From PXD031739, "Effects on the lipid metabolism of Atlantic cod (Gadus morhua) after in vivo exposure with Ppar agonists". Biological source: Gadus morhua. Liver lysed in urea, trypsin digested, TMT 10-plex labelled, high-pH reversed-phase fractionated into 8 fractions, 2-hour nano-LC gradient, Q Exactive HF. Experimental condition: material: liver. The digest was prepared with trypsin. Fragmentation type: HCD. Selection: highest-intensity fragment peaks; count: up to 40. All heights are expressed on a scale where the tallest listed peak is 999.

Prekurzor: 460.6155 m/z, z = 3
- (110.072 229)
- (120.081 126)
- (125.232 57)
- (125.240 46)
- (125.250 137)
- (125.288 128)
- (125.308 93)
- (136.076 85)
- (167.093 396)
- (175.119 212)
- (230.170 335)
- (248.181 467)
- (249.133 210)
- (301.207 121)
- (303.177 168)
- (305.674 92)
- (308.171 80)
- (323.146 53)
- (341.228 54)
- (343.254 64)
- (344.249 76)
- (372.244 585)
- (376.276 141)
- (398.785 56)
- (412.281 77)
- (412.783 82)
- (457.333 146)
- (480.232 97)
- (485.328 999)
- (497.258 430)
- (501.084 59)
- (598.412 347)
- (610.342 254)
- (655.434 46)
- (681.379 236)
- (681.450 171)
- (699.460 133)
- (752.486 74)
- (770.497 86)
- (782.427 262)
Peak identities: 175.119 -> y1; 303.177 -> y2; 497.258 -> y3; 249.133 -> y3^2+; 610.342 -> y4; 305.674 -> y4^2+; 681.379 -> y5; 782.427 -> y6; 301.207 -> b1; 372.244 -> b2; 485.328 -> b3; 598.412 -> b4; 699.460 -> b5; 770.497 -> b6; 480.232 -> y3-17; 681.450 -> b5-18; 752.486 -> b6-18; 344.249 -> a2; 457.333 -> a3; 308.171 -> internal-LH[Carbamidomethyl]; 323.146 -> internal-H[Carbamidomethyl]Q; 110.072 -> immonium H; 230.170 -> whole tag
Putative peptide: [TMT6plex]-AALLTALH[Carbamidomethyl]QR
Assignment confidence: 0.90
Formula: C58[13C]4H107N18[15N]O16
Calculated mass: 1378.8248 Da
Precursor error: -0.1 ppm
Explained intensity: 72%
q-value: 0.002
Measured neutral mass: 1378.825 Da
Order not fixed by the main ion series: none